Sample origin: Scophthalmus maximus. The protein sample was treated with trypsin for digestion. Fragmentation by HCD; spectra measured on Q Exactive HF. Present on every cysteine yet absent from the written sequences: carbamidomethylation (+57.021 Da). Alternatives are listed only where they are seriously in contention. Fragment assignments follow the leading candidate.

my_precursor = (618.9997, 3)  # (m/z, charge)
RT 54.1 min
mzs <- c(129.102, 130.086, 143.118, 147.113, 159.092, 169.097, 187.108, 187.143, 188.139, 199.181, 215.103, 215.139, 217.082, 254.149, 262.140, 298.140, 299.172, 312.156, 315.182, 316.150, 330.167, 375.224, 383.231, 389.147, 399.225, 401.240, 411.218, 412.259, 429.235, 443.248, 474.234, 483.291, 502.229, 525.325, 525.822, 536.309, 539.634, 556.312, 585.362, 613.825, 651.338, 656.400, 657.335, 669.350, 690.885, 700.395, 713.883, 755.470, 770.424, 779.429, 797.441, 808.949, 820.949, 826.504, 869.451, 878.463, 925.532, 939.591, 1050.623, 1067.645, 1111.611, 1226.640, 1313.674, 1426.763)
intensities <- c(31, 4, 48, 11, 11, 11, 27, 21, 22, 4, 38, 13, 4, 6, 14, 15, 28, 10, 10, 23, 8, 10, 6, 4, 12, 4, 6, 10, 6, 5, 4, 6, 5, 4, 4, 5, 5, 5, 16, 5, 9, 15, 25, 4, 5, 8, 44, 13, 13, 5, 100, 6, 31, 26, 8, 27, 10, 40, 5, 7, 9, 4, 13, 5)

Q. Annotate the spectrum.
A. 147.113 y1 | 262.140 y2 | 375.224 y3 | 700.395 y6 | 797.441 y7 | 399.225 y7^2+ | 925.532 y8 | 1111.611 y9 | 556.312 y9^2+ | 1226.640 y10 | 613.825 y10^2+ | 1313.674 y11 | 657.335 y11^2+ | 1426.763 y12 | 713.883 y12^2+ | 770.424 y13^2+ | 820.949 y14^2+ | 878.463 y15^2+ | 215.103 b2 | 316.150 b3 | 429.235 b4 | 129.102 y1-H2O | 130.086 y1-NH3 | 779.429 y7-H2O | 869.451 y15-H2O^2+ | 298.140 b3-H2O | 187.108 a2 | 401.240 a4 | 187.143 internal TI-CO | 215.139 internal TI | 217.082 internal DT | 312.156 internal DTI-H2O | 315.182 internal WK | 330.167 internal DTI | 389.147 internal SDW | 443.248 internal DTII | 502.229 internal ISDW | 536.309 internal PPEVI | 651.338 internal PPEVID | 159.092 immonium W

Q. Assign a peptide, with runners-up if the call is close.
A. VDTIISDWKPPEVIDK 0.99

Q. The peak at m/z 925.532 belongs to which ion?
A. Peak m/z 925.532 -> y8: the last 8 residues (KPPEVIDK), charge 1+.

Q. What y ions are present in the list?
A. y1, y2, y3, y6, y7, y8, y9, y10, y11, y12, y13, y14 and y15.

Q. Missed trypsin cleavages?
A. No.